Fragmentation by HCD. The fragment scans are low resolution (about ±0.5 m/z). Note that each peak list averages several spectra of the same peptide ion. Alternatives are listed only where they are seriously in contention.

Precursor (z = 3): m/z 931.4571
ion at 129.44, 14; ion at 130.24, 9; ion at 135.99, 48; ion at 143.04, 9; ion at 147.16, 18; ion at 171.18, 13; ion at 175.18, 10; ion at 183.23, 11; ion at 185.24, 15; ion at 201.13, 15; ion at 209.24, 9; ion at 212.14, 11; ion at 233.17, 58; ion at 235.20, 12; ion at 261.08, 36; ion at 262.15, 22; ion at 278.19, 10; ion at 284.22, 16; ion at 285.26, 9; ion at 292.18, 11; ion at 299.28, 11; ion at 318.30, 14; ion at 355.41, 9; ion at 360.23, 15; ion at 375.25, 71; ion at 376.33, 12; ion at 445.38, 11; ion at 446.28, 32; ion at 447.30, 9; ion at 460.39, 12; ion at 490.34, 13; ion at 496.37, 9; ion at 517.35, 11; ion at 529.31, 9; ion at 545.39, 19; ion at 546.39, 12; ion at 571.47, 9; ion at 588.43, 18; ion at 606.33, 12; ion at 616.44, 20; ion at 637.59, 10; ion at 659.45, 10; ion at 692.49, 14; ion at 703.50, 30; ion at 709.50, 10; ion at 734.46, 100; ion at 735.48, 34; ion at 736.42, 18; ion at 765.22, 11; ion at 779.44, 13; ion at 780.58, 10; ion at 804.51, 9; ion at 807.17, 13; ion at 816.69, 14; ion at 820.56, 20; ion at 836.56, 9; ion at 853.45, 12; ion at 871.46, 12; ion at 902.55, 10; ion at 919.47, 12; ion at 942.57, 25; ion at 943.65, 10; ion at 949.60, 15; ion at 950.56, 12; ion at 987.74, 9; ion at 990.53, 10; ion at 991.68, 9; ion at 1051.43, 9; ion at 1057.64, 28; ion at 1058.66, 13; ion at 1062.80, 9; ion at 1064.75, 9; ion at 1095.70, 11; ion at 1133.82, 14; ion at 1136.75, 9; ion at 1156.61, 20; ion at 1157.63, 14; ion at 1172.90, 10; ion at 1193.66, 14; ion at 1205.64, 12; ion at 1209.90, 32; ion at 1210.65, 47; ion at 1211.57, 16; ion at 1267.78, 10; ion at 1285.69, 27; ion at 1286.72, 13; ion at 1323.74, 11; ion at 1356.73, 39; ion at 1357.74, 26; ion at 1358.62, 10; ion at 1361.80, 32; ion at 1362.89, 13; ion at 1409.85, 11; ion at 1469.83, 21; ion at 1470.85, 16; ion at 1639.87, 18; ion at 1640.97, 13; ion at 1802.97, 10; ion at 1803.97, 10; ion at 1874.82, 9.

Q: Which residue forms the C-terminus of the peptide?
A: Lysine, K.

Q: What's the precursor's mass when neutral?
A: 2791.349 Da, which is the difference m/z − 1.00728 multiplied by 3.

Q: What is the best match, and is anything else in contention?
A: PYNPGYQVAYGILAEVDAHPFDIDK
Certainty: very strong

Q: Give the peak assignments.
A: 135.99 [Y immonium], 147.16 [y1], 233.17 [a2], 261.08 [b2], 375.25 [b3 or y3], 490.34 [y4], 529.31 [b5], 692.49 [b6], 734.46 [y6], 820.56 [y15++ or b7], 871.46 [y7], 919.47 [b8], 942.57 [y8], 943.65 [y8 iso1], 990.53 [b9], 1051.43 [y19++], 1057.64 [y9], 1058.66 [y9 iso1], 1156.61 [y10], 1157.63 [y10 iso1], 1193.66 [b11-NH3], 1209.90 [y22++ or b22++], 1210.65 [b11], 1211.57 [b11 iso1], 1285.69 [y11], 1286.72 [y11 iso1], 1323.74 [b12 or b24++], 1356.73 [y12], 1357.74 [y12 iso1], 1469.83 [y13], 1470.85 [y13 iso1], 1639.87 [y15], 1640.97 [y15 iso1], 1802.97 [y16], 1803.97 [y16 iso1]